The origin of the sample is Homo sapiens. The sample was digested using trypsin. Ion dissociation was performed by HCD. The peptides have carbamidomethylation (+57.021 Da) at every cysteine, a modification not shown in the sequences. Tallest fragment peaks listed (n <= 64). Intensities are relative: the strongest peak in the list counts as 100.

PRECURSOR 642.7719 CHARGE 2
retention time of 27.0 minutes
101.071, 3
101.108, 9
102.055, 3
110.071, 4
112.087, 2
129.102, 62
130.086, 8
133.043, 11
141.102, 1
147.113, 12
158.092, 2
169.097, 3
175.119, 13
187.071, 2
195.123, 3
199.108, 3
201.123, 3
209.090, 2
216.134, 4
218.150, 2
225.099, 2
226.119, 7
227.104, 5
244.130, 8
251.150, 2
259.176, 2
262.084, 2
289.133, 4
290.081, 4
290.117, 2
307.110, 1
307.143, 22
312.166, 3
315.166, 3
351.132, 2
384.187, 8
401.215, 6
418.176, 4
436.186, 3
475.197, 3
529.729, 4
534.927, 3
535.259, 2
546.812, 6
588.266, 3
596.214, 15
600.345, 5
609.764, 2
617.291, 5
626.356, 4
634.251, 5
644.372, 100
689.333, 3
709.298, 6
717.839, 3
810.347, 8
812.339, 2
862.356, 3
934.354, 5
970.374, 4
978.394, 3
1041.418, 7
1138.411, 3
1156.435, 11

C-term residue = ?
Lysine, i.e. K.

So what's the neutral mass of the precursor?
That works out to 1283.529 Da: (m/z − 1.00728) × 2.

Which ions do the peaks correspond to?
  147.11 y1 +K
  307.14 y2 +C
  436.19 y3 +E
  596.21 y4 +C
  709.30 y5 +I
  810.35 y6 +T
  970.37 y7 +C
  1041.42 y8 +A
  1156.44 y9 +D
  244.13 b2 +KD
  315.17 b3 +A
  475.20 b4 +C
  689.33 b6 +TI
  978.39 b8 +CE
  129.10 y1-18
  130.09 y1-17
  289.13 y2-18
  290.12 y2-17
  418.18 y3-18
  226.12 b2-18
  227.10 b2-17
  101.11 a1
  216.13 a2
  634.25 precursor-17^2
  102.06 imm. E
  133.04 imm. C(cam)

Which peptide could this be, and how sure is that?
{"KDACTICECK": "firm, 99%"}

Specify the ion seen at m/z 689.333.
m/z 689.333 represents b6, namely the first 6 residues (KDACTI), charge 1+.

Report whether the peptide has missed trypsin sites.
1, located after K1.

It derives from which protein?
Peroxidasin homolog (PXDN, Q92626), residues 1431 to 1440.

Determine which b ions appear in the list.
b2, b3, b4, b6 and b8.